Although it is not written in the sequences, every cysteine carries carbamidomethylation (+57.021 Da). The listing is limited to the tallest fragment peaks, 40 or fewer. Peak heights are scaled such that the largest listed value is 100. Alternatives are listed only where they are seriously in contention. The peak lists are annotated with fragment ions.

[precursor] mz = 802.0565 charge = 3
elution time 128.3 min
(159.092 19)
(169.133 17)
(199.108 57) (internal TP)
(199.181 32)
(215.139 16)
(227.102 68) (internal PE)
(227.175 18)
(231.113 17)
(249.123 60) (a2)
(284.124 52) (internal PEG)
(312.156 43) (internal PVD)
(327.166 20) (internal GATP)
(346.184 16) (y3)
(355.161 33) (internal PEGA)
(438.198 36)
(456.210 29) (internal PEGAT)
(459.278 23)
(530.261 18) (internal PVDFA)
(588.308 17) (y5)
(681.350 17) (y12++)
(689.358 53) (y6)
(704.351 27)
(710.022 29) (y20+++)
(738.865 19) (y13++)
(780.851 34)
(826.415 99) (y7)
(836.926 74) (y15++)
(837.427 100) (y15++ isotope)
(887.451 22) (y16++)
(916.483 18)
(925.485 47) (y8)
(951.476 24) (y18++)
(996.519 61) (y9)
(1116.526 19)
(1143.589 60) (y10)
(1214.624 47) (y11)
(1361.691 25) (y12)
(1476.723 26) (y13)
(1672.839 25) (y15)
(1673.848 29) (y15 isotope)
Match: EFPEGATPVDFAFAVHTELGNR - 99%
Modifications: none | Elemental formula: C109H158N28O34 | Calculated mass: 2403.1495 Da | Error: -0.8 ppm | Explained intensity: 81% | Bonds covered: 14 of 21 | From protein: GTP pyrophosphokinase (B9G79_11015, A0A1Z3N9D2) | Organism: Bdellovibrio bacteriovorus | Neutral mass: 2403.148 Da | Order not fixed by the main ion series: E1-F2, P3-E4, G5-A6, P8-V9, E18-L19, G20-R22

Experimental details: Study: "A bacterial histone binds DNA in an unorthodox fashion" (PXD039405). Sample details: organism: Bdellovibrio bacteriovorus; material: cells; extract: whole cell extract; method: Q Exactive, HCD, 120 min gradient. Enzymatic digestion was performed using trypsin. Fragmentation type: HCD.